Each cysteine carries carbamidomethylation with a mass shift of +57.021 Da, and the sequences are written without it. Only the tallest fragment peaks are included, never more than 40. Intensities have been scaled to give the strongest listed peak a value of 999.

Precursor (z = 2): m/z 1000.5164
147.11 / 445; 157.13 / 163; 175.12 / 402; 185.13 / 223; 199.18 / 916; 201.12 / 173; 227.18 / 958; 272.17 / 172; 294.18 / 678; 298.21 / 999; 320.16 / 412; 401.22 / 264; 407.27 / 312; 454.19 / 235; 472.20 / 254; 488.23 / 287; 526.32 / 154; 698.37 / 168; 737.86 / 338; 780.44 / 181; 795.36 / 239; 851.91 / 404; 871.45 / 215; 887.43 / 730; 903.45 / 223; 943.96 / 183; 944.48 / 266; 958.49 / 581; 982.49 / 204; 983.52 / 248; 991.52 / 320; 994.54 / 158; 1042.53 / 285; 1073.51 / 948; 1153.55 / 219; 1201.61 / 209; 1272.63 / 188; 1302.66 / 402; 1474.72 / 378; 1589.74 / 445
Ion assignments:
mz,ion
147.11,y1 +K
294.18,y2 +F
407.27,y3 +L
871.45,y7
958.49,y8 +S
1073.51,y9 +N[Deamidated]
1201.61,y10 +K
1302.66,y11 +T
1474.72,y13 +GD
737.86,y13++
1589.74,y14 +D
795.36,y14++
851.91,y15++ +L
887.43,y16++ +A
943.96,y17++ +I
227.18,b2 +II
298.21,b3 +A
526.32,b5 +LD
698.37,b7 +GD
1042.53,b10 +TKN[Deamidated]
199.18,a2
991.52,prec-H2O++
157.13,internal-IA-CO
185.13,internal-IA
Proposed peptide: IIALDGDTKN[Deamidated]STFSELFK [0.99]
Mass error: +1.6 ppm | Share of listed intensity explained: 73% | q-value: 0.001 | Protein match: Transketolase (Tkt, P40142) | Location: 335-352 | Species: Mus musculus | Neutral mass: 1999.018 Da

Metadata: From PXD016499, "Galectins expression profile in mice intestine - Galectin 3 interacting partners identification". The specimen is from Mus musculus. Experimental condition: strain: C57BL/6; material: jejunum enterocytes. Protein digestion was performed with trypsin. Fragmentation by HCD.